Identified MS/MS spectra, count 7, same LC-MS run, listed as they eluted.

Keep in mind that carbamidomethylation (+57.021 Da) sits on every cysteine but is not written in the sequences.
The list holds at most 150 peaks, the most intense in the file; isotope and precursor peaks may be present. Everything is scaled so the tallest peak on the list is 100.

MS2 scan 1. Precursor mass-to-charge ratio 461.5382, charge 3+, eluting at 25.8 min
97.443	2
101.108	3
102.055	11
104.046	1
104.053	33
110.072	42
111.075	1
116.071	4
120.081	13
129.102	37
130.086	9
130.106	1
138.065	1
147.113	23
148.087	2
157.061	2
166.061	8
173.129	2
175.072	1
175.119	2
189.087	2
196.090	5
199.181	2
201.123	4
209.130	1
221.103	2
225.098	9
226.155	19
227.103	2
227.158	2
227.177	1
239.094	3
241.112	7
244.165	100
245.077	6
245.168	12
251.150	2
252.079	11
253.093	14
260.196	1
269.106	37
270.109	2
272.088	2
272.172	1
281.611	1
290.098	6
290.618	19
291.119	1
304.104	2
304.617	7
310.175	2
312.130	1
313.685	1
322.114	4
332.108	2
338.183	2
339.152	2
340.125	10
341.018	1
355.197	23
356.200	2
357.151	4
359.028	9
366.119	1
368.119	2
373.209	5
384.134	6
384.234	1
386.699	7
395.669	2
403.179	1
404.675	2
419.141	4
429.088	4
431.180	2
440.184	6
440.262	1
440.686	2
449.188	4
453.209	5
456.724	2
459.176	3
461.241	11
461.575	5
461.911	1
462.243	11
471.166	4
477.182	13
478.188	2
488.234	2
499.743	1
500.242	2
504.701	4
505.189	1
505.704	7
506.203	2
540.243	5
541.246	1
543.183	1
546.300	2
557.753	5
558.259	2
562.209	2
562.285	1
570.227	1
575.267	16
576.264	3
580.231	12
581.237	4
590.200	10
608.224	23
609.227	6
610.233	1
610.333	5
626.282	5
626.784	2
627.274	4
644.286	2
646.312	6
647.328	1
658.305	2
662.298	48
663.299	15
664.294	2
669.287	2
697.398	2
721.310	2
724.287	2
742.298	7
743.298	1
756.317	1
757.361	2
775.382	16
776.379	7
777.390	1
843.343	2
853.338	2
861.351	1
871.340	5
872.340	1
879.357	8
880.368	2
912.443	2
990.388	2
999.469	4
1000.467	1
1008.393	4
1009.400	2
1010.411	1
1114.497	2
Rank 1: MHDSHLSSDEPK
Match confidence: firm
Alternative assignments: n/a
Modifications: none | Error: -0.3 ppm | Share of listed intensity explained: 72% | Bond coverage: 11 of 11 | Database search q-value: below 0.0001 | Observed mass: 1381.593 Da | Order not shown by the fragments: none
Labelled peaks: 147.113 y1, 244.165 y2, 373.209 y3, 488.234 y4, 575.267 y5, 662.298 y6, 775.382 y7, 912.443 y8, 456.724 y8^2, 999.469 y9, 500.242 y9^2, 1114.497 y10, 557.753 y10^2, 626.282 y11^2, 269.106 b2, 384.134 b3, 471.166 b4, 608.224 b5, 304.617 b5^2, 721.310 b6, 404.675 b7^2, 505.704 b9^2, 570.227 b10^2, 129.102 y1-18, 130.086 y1-17, 226.155 y2-18, 355.197 y3-18, 644.286 y6-18, 366.119 b3-18, 395.669 b7-18^2, 241.112 a2, 580.231 a5, 157.061 SS-18 internal, 173.129 LS-28 internal, 175.072 SS internal, 201.123 LS internal, 225.098 SH internal, 227.103 EP internal, 245.077 DE internal, 251.150 HL internal, 253.093 HD internal, 272.088 SSD-18 internal, 290.098 SSD internal, 322.114 HDS-18 internal, 332.108 SDE internal, 338.183 SHL internal, 340.125 HDS internal, 403.179 LSSD internal, 419.141 SSDE internal, 453.209 DSHL internal, 477.182 HDSH internal, 101.108 imm. K, 102.055 imm. E, 104.053 imm. M, 110.072 imm. H, 111.075 imm. H+i, 130.106 y1-18+i, 227.158 y2-18+i, 245.168 y2+i, 270.109 b2+i, 356.200 y3-18+i, 478.188 HDSH internal+i, 506.203 b9^2+i, 558.259 y10^2+i, 581.237 a5+i, 609.227 b5+i, 610.233 b5+2i, 626.784 y11^2+i, 663.299 y6+i, 776.379 y7+i, 1000.467 y9+i

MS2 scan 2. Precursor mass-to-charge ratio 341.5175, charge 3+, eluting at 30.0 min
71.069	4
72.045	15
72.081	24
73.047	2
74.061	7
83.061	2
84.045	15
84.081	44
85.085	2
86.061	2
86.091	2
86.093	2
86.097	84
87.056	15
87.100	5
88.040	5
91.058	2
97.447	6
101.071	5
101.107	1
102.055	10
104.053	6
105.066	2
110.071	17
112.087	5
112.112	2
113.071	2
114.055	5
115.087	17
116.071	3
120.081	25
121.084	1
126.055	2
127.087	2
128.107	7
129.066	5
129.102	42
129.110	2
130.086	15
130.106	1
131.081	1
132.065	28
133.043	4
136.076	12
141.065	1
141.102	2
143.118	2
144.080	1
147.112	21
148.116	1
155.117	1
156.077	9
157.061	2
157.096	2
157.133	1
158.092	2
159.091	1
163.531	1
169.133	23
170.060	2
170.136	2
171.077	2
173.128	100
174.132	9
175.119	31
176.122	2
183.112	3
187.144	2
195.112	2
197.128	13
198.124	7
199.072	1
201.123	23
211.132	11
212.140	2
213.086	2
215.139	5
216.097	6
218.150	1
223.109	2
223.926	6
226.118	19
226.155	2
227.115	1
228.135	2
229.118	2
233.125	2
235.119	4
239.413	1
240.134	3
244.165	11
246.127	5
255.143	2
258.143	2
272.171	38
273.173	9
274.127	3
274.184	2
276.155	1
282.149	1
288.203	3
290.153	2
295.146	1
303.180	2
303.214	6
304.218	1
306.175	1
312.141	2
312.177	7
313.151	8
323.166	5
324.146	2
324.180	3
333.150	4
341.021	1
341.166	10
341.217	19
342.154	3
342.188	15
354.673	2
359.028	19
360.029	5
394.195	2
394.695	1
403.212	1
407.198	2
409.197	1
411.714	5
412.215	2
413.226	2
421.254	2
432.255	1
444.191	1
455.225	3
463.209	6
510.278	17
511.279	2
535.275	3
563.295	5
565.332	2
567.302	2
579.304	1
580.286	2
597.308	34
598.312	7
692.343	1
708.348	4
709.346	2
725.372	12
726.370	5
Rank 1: SLPQSPTHR
Match confidence: firm
Alternative assignments: n/a
Modifications: none | Error: +0.2 ppm | Share of listed intensity explained: 37% | Bond coverage: 7 of 8 | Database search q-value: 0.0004 | Observed mass: 1021.531 Da | Order not shown by the fragments: S1-L2
Labelled peaks: 175.119 y1, 312.177 y2, 413.226 y3, 510.278 y4, 597.308 y5, 725.372 y6, 411.714 y7^2, 201.123 b2, 158.092 y1-17, 579.304 y5-18, 580.286 y5-17, 290.153 y5-18^2, 708.348 y6-17, 354.673 y6-17^2, 183.112 b2-18, 173.128 a2, 313.151 PQS internal, 74.061 imm. T, 84.045 imm. Q-17, 86.097 imm. L/I, 101.071 imm. Q, 110.071 imm. H, 112.087 imm. R-17, 87.100 imm. L/I+i, 174.132 a2+i, 176.122 y1+i, 412.215 y7^2+i, 511.279 y4+i, 598.312 y5+i, 709.346 y6-17+i, 726.370 y6+i

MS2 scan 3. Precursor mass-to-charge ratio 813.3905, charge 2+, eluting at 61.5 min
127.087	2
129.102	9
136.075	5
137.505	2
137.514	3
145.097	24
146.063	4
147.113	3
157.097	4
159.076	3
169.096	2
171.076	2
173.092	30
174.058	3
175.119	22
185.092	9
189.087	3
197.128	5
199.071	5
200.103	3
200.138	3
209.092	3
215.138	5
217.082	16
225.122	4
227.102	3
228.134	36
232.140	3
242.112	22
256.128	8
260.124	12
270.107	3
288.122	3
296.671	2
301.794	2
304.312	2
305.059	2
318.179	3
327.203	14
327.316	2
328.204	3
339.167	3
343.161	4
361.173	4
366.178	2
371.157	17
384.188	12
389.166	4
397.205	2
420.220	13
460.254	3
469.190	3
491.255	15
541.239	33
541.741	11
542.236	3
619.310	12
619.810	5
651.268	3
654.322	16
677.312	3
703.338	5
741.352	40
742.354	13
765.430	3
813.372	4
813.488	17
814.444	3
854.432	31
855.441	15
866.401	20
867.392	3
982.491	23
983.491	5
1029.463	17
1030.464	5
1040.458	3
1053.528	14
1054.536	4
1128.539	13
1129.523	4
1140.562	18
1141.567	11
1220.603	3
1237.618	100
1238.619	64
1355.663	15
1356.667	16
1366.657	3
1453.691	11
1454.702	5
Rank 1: TASEPSAQLSYASTGR
Match confidence: firm
Alternative assignments: n/a
Modifications: none | Error: -1.7 ppm | Share of listed intensity explained: 66% | Bond coverage: 13 of 15 | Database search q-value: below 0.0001 | Observed mass: 1624.766 Da | Order not shown by the fragments: T1-A2, S13-T14
Labelled peaks: 175.119 y1, 232.140 y2, 420.220 y4, 491.255 y5, 654.322 y6, 741.352 y7, 854.432 y8, 982.491 y9, 1053.528 y10, 1140.562 y11, 1237.618 y12, 619.310 y12^2, 1366.657 y13, 1453.691 y14, 173.092 b2, 260.124 b3, 389.166 b4, 242.112 b3-18, 371.157 b4-18, 145.097 a2, 361.173 a4, 157.097 PS-28 internal, 159.076 AS internal, 171.076 ST-18 internal, 185.092 PS internal, 189.087 ST internal, 199.071 SE-18 internal, 200.103 AQ internal, 209.092 EP-18 internal, 217.082 SE internal, 227.102 EP internal, 256.128 PSA internal, 384.188 PSAQ internal, 136.075 imm. Y, 619.810 y12^2+i, 742.354 y7+i, 855.441 y8+i, 983.491 y9+i, 1054.536 y10+i, 1141.567 y11+i, 1238.619 y12+i, 1454.702 y14+i

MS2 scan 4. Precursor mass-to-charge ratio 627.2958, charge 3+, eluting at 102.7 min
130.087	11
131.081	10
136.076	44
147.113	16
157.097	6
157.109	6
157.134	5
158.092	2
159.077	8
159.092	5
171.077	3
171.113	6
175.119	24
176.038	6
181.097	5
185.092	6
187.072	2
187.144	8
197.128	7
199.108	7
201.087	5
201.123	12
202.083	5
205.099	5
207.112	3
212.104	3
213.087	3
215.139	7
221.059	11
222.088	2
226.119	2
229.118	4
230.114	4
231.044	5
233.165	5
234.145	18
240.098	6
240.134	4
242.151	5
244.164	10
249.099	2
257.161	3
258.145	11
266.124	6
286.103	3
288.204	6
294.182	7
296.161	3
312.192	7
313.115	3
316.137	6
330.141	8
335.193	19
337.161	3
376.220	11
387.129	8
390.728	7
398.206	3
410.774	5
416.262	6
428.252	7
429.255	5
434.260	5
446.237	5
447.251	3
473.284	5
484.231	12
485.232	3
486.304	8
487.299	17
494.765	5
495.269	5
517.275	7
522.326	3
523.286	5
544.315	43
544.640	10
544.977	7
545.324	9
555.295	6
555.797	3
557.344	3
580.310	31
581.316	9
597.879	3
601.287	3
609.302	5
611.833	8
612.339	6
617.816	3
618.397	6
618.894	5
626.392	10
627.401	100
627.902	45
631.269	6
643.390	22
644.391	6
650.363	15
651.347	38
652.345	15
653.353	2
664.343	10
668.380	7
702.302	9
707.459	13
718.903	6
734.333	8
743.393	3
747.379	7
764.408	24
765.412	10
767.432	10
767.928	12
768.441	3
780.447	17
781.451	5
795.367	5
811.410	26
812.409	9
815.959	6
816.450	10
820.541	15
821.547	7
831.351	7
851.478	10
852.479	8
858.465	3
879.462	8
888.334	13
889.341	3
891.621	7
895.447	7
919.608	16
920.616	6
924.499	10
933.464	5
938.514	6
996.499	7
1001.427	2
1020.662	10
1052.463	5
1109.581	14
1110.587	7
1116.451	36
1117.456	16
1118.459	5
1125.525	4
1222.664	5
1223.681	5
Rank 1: [Gln->pyro-Glu]-QQM[Oxidation]EEKDLDIAGFTQK
Match confidence: firm
Alternative assignments: n/a
Modifications: cyclisation to pyroglutamate on the N-terminus and oxidation on M3 | Error: -0.7 ppm | Share of listed intensity explained: 19% | Bond coverage: 10 of 15 | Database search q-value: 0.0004 | Observed mass: 1878.866 Da | Order not shown by the fragments: Q1-Q2, E4-D7, T14-Q15
Labelled peaks: 147.113 y1, 376.220 y3, 523.286 y4, 580.310 y5, 651.347 y6, 879.462 y8, 747.379 y13^2, 240.098 b2, 387.129 b3, 888.334 b7, 1001.427 b8, 1116.451 b9, 130.087 y1-17, 257.161 y2-18, 258.145 y2-17, 222.088 b2-18, 212.104 a2, 581.316 y5+i, 652.345 y6+i, 653.353 y6+2i, 889.341 b7+i, 1117.456 b9+i, 1118.459 b9+2i

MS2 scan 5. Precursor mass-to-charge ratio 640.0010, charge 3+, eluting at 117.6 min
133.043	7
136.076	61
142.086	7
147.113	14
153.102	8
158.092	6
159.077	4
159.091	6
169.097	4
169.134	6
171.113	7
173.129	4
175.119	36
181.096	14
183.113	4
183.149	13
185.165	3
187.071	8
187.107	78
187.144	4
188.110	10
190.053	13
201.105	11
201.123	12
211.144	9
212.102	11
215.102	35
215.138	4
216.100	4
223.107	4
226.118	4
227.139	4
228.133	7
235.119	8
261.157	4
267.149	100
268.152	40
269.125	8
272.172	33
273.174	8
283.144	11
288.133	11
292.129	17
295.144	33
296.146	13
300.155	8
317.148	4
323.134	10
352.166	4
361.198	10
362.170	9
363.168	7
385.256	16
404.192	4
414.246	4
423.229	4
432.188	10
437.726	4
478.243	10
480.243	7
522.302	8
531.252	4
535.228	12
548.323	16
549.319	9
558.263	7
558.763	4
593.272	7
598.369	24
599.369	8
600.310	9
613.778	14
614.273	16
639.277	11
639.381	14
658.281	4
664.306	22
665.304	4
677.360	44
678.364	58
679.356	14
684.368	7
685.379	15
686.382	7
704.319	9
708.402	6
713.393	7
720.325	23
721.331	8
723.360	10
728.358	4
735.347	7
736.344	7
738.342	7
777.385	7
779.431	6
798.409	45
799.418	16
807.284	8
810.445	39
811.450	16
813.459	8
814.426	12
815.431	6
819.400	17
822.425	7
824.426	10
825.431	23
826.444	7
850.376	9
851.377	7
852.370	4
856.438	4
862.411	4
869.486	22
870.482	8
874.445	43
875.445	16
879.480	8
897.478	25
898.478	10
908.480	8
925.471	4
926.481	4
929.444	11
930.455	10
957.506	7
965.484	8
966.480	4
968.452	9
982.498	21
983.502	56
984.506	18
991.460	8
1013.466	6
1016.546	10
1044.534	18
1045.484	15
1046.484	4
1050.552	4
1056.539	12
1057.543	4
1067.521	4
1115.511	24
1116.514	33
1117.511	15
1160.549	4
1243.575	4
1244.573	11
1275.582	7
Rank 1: ERPTSLNVFPLADGM[Oxidation]VR
Match confidence: firm
Alternative assignments: n/a
Modifications: oxidation on M15 | Error: +1.7 ppm | Share of listed intensity explained: 20% | Bond coverage: 9 of 16 | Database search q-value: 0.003 | Observed mass: 1916.981 Da | Order not shown by the fragments: E1-L6, G14-V16
Labelled peaks: 175.119 y1, 478.243 y4, 593.272 y5, 664.306 y6, 777.385 y7, 874.445 y8, 437.726 y8^2, 684.368 b6, 798.409 b7, 897.478 b8, 158.092 y1-17, 404.192 y3-17, 414.246 y4-64, 288.133 y5-18^2, 600.310 y6-64, 713.393 y7-64, 810.445 y8-64, 856.438 y8-18, 269.125 b2-17, 869.486 a8, 665.304 y6+i, 799.418 b7+i, 811.450 y8-64+i, 870.482 a8+i, 875.445 y8+i, 898.478 b8+i
Another precursor seems to contribute: VPMNTVDFGHVTEEWR [z=3] - 361.198 y2, 720.325 y5, 819.400 y6, 1160.549 y9, 1275.582 y10

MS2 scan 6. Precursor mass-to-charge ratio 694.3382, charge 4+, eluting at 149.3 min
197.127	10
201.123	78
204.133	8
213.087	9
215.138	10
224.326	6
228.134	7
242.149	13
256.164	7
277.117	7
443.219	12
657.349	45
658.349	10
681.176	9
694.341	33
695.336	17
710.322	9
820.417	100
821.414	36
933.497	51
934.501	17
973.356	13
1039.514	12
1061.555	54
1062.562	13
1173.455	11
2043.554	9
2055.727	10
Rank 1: SLLDPSPHM[Oxidation]YEDAQLQIYTLMHR
Match confidence: good
Alternative assignments: n/a
Modifications: oxidation on M9 | Error: +1.2 ppm | Share of listed intensity explained: 80% | Bond coverage: 6 of 22 | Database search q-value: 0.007 | Observed mass: 2773.324 Da | Order not shown by the fragments: S1-L2, L3-L15, T19-L20, M21-R23
Labelled peaks: 443.219 y3, 657.349 y5, 820.417 y6, 933.497 y7, 1061.555 y8, 201.123 b2, 694.341 prec^4, 197.127 TL-18 internal, 213.087 DP internal, 215.138 TL internal, 242.149 QL internal, 658.349 y5+i, 821.414 y6+i, 934.501 y7+i, 1062.562 y8+i

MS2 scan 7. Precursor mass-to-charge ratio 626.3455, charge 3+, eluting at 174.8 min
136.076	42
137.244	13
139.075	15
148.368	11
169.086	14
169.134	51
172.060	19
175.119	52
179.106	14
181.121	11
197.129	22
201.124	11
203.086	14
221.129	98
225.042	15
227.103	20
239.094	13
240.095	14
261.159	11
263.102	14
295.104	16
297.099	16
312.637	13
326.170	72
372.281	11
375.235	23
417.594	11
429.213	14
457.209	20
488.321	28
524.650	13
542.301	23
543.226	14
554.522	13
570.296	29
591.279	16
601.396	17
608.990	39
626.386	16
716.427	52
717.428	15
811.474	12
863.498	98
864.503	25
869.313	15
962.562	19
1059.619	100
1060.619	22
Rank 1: TFPEVMIPVFDILLSR
Match confidence: firm
Alternative assignments: n/a
Modifications: none | Error: -1.2 ppm | Share of listed intensity explained: 64% | Bond coverage: 8 of 15 | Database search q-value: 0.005 | Observed mass: 1876.015 Da | Order not shown by the fragments: T1-I7, L14-S15
Labelled peaks: 175.119 y1, 375.235 y3, 488.321 y4, 601.396 y5, 716.427 y6, 863.498 y7, 962.562 y8, 1059.619 y9, 457.209 b4-18, 221.129 a2, 169.134 PV-28 internal, 197.129 PV internal, 201.124 LS internal, 227.103 PE internal, 263.102 FD internal, 326.170 PEV internal, 570.296 PEVMI internal, 717.428 y6+i, 864.503 y7+i, 1060.619 y9+i

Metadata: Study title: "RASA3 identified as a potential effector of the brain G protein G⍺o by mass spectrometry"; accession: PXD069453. Sample organism: Mus musculus. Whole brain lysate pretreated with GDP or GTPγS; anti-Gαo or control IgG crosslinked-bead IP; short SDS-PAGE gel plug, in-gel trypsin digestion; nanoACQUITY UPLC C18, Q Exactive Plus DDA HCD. For digestion, trypsin was used. Fragment spectra were generated by HCD and measured on Q Exactive Plus.